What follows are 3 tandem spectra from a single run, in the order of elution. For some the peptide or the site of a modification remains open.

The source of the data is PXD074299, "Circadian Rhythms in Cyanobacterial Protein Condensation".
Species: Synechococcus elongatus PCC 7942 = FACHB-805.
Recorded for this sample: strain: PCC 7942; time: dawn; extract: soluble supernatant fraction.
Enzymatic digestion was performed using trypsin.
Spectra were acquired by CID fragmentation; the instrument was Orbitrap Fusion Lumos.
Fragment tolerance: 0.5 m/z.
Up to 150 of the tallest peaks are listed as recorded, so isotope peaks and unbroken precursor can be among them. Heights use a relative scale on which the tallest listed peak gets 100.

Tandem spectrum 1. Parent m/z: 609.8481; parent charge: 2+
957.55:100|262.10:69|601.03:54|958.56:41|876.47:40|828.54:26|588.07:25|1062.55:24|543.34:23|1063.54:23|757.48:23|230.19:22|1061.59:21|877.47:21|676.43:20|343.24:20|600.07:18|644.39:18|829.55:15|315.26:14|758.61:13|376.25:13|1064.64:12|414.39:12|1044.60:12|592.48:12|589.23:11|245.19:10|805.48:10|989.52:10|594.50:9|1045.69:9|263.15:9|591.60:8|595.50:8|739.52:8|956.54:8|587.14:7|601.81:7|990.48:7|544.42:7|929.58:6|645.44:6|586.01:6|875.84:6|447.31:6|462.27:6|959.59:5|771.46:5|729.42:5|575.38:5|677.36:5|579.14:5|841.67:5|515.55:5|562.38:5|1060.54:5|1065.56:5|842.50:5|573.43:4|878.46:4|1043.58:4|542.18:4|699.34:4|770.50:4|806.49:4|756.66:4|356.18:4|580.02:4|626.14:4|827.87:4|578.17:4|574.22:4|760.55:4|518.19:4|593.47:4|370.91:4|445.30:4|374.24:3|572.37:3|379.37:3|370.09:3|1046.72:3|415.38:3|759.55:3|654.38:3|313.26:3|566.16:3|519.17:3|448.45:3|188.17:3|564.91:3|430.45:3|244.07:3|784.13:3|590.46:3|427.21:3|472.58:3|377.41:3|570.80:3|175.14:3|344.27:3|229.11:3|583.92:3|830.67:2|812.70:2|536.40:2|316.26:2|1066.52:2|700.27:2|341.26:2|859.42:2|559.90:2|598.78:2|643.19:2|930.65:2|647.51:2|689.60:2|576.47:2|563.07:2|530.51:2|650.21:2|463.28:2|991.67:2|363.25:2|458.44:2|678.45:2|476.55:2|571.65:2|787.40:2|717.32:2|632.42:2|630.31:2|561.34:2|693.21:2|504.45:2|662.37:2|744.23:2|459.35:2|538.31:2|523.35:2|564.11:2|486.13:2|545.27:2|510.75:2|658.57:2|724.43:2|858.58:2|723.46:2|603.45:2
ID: [+229.1629]-IAQ[+0.9840]TIAESR
Estimated probability: 99%
Explained intensity: 52%
Protein match: Allophycocyanin alpha chain (apcA, P06112)
Protein positions: 39-47
Taxon: Synechococcus sp.
Measured neutral mass: 1217.682 Da
Stretches of unproven order: none
Marked peaks:
y1 175.14
y2 262.10
y4 462.27
y5 575.38
y6 676.43
y7 805.48
y8 876.47
b1 343.24
b2 414.39
b3 543.34
b4 644.39
b5 757.48
b6 828.54
b7 957.55
b8 1044.60
y2-17 245.19
y7-18 787.40
y8-17 859.42
b5-18 739.52
a1 315.26
parent-18^2 601.03
b2 iso1 415.38
y4 iso1 463.28
b3 iso1 544.42
y5 iso1 576.47
b4 iso1 645.44
y6 iso1 677.36
b5 iso1 758.61
y7 iso1 806.49
b6 iso1 829.55
y8 iso1 877.47
b7 iso1 958.56
b8 iso1 1045.69

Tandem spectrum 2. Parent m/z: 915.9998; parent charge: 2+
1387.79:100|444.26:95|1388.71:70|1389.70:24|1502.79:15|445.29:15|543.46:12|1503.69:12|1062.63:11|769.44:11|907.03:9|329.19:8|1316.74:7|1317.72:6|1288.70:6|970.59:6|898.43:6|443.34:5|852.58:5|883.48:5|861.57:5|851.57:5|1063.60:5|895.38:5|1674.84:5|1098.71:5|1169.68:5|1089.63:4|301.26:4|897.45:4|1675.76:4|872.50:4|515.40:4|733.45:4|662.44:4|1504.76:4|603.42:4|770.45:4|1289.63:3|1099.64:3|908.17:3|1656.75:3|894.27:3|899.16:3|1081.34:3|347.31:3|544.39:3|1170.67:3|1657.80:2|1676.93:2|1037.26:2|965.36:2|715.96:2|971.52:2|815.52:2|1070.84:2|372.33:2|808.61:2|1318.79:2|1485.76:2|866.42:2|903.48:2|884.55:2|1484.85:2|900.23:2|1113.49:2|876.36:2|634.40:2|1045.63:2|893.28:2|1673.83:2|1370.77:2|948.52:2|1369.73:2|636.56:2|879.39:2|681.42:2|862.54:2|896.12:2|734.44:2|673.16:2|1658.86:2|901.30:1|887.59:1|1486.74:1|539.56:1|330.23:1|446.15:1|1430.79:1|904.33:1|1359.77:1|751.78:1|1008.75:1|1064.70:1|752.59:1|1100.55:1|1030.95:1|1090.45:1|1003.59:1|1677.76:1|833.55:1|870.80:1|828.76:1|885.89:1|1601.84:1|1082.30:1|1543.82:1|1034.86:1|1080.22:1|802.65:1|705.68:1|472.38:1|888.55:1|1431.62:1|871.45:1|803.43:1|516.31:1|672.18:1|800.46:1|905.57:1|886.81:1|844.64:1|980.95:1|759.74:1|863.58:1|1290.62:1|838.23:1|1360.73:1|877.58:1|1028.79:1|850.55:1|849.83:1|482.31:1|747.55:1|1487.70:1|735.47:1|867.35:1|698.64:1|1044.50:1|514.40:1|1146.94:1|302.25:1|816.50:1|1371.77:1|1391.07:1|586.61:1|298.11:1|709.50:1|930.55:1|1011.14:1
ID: [+229.1629]-VN[+0.9840]AFAQSNPEAAIIR
Estimated probability: 99%
Explained intensity: 67%
Protein match: LL-diaminopimelate aminotransferase (dapL, Q31PY6)
Protein positions: 24-38
Taxon: Synechococcus elongatus
Measured neutral mass: 1829.985 Da
Stretches of unproven order: P9-E10, A11-R15
Marked peaks:
y5 543.46
y7 769.44
y8 883.48
y9 970.59
y10 1098.71
y11 1169.68
y12 1316.74
y13 1387.79
y14 1502.79
b1 329.19
b2 444.26
b3 515.40
b4 662.44
b5 733.45
b6 861.57
b8 1062.63
b10 1288.70
y8-17 866.42
y14-17 1485.76
a1 301.26
parent-18^2 907.03
b2 iso1 445.29
b3 iso1 516.31
y5 iso1 544.39
b5 iso1 734.44
y7 iso1 770.45
b6 iso1 862.54
y8-17 iso1 867.35
y8 iso1 884.55
y9 iso1 971.52
b8 iso1 1063.60
y10 iso1 1099.64
y11 iso1 1170.67
b10 iso1 1289.63
y12 iso1 1317.72
y13 iso1 1388.71
y14-17 iso1 1486.74
y14 iso1 1503.69

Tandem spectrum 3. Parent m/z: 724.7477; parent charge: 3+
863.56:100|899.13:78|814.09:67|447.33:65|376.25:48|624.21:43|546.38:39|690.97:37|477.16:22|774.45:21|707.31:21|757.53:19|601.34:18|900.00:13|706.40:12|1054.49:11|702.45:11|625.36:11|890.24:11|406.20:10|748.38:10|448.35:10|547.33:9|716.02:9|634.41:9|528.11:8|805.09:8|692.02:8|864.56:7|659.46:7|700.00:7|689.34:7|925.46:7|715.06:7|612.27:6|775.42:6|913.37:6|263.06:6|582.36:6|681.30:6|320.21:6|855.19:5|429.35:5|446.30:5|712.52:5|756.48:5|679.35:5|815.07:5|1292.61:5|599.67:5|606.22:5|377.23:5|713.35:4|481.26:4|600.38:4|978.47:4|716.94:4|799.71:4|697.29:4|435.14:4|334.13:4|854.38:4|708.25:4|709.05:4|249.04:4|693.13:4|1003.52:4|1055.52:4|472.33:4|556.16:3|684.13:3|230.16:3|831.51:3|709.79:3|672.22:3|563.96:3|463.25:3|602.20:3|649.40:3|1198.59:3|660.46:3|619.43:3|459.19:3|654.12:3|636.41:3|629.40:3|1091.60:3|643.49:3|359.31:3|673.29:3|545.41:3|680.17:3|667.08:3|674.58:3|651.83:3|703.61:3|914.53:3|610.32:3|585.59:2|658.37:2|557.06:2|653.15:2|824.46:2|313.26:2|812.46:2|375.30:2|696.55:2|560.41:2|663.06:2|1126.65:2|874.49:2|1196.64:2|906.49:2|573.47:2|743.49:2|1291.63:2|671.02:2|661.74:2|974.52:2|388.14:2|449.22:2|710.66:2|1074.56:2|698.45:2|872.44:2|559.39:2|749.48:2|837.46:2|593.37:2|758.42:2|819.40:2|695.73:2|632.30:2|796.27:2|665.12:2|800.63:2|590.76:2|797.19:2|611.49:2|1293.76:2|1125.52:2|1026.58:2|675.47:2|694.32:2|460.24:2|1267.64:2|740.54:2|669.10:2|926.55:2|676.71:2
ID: [+229.1629]-QNLP[+15.9949]NLEGSSIDIVAK[+229.1629]
Estimated probability: 55%
Measured neutral mass: 2171.221 Da
Marked peaks:
y1 376.25
y2 447.33
y3 546.38
y4 659.46
y5 774.45
y7 974.52
y10^2 624.21
b2 472.33
b5 812.46
b6 925.46
b7 1054.49
b9 1198.59
b12^2 757.53
b13^2 814.09
b14^2 863.56
b15^2 899.13
y5-18 756.48
b10-18^2 634.41
b11-18^2 690.97
b12-18^2 748.38
b15-18^2 890.24
y1 iso1 377.23
y2 iso1 448.35
y3 iso1 547.33
y4 iso1 660.46
y5 iso1 775.42
b6 iso1 926.55
b7 iso1 1055.52